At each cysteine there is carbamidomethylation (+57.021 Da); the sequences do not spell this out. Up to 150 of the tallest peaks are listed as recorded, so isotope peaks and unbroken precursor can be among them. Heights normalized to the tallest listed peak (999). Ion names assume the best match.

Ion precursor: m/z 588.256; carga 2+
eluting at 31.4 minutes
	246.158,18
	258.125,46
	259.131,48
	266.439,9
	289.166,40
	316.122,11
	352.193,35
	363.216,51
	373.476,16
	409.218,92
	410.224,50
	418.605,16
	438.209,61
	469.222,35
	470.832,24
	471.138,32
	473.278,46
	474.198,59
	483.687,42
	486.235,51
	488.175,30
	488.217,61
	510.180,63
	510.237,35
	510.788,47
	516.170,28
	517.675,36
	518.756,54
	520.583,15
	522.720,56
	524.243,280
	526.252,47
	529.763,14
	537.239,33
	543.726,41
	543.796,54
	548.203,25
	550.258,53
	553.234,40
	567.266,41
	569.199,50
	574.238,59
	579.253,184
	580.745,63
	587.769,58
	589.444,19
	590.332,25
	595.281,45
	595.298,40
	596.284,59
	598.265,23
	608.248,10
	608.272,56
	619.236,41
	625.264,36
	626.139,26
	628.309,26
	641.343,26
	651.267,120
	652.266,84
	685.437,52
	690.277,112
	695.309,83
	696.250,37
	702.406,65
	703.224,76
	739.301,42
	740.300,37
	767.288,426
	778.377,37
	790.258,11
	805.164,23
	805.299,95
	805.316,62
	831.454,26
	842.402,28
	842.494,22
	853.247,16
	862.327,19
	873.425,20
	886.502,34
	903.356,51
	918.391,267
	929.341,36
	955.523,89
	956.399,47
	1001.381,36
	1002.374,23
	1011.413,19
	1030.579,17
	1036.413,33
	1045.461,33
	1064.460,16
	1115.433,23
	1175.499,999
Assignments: 246.158 -> y2, 409.218 -> y3, 548.203 -> y4, 619.236 -> y5, 690.277 -> y6, 805.299 -> y7, 918.391 -> y8, 258.125 -> b2, 486.235 -> b4, 628.309 -> b6, 767.288 -> b7, 1001.381 -> b9, 543.726 -> y9-H2O²⁺, 739.301 -> a7, 579.253 -> p-H2O²⁺, 1175.499 -> p, 410.224 -> y3 13C, 740.300 -> a7 13C
Peptide call: AWIDAADYAR with an aluminium ion in place of three protons (+23.958 Da); the site is not settled - high, 90%
Protein: Imidazolonepropionase related amidohydrolase (CCNA_02050, A0A0H3C824)
Position in protein: 251-260
Species: Caulobacter vibrioides
Observed mass: 1174.497 Da

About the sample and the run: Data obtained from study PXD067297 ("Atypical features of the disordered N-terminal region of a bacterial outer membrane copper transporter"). Taxonomy: Caulobacter vibrioides NA1000. Sample details: strain: NA1000; medium: PYE. Enzyme used for proteolysis: trypsin. The peptides were measured on timsTOF Pro.